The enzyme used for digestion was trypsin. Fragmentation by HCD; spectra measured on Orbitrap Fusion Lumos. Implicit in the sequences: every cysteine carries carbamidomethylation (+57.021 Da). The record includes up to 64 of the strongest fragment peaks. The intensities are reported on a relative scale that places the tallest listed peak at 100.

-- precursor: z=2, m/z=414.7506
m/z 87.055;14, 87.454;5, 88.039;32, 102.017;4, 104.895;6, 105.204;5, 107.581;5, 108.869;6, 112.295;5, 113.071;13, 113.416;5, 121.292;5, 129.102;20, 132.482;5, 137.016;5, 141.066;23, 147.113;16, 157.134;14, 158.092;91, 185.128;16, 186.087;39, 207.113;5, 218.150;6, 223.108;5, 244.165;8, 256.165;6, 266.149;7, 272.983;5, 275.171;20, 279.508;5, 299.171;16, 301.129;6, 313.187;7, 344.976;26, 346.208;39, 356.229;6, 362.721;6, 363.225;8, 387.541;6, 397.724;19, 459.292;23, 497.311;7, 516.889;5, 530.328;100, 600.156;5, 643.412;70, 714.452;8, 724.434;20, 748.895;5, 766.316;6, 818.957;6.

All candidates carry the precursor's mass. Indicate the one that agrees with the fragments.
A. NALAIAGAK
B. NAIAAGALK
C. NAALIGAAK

Best fit: A

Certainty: high
Peaks accounted for:
- 87.055: a_1
- 129.102: y_1-H2O
- 147.113: y_1
- 157.134: int. AL-CO
- 158.092: a_2
- 185.128: int. AL
- 186.087: b_2
- 218.150: y_2
- 256.165: int. ALA
- 275.171: y_3
- 299.171: b_3
- 313.187: int. AIAG
- 346.208: y_4
- 459.292: y_5
- 530.328: y_6
- 643.412: y_7
- 714.452: y_8